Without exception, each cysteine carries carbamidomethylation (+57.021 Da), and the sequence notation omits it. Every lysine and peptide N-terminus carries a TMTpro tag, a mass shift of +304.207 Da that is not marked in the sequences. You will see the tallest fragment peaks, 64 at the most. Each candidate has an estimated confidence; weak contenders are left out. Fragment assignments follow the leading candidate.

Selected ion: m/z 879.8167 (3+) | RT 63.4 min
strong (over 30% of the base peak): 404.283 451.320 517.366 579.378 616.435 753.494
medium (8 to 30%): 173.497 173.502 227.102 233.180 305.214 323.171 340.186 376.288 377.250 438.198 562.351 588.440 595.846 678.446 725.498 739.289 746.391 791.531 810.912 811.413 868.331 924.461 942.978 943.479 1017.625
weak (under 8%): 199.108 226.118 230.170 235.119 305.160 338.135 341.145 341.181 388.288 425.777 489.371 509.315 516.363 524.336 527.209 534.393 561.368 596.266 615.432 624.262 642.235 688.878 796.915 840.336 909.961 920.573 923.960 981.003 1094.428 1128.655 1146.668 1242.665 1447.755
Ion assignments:
ion	m/z
b3	616.44
b2	517.37
b4	753.49
b1	404.28
y1	451.32
y2	579.38
y6	1017.63
int. PPQD	438.20
y3	678.45
y14++ 13C	943.48
a4	725.50
b11++	746.39
b12++ 13C	811.41
b4++	377.25
y14++	942.98
int. EP	227.10
whole tag	305.21
b12++	810.91
y2-NH3	562.35
b8++	595.85
a1	376.29
y4	791.53
int. PEL	340.19
a3	588.44
int. PPQ	323.17
int. PQD	341.15
int. PPQDGE	624.26
b10++	688.88
b14++	923.96
int. PQDGED	642.24
b5++	425.78
int. HP	235.12
y7-H2O	1128.66
y6++	509.32
y2-H2O	561.37
int. PQ	226.12
y10	1447.76
y5	920.57
y7	1146.67
int. EP-CO	199.11
a2	489.37
int. PQDGE	527.21
Best candidate: VLVHPPQDGEDEPELVQK (99%)
Mods: only the fixed ones
Monoisotopic mass: 2636.4307 Da
Error: -0.9 ppm
Backbone bonds with an ion: 14 of 17
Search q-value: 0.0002
Source protein: ATP-dependent Clp protease proteolytic subunit (Clpp, A6KQT9)
Location: 301-318
Protein's organism: Rattus norvegicus
Observed mass: 2636.428 Da
Residues the ladder does not order: P6-D8, G9-E10

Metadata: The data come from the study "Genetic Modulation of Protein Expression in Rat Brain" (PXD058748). Species sampled: Rattus norvegicus. Recorded for this sample: material: whole brain. The protein sample was treated with trypsin for digestion. These are HCD spectra acquired on Orbitrap Fusion.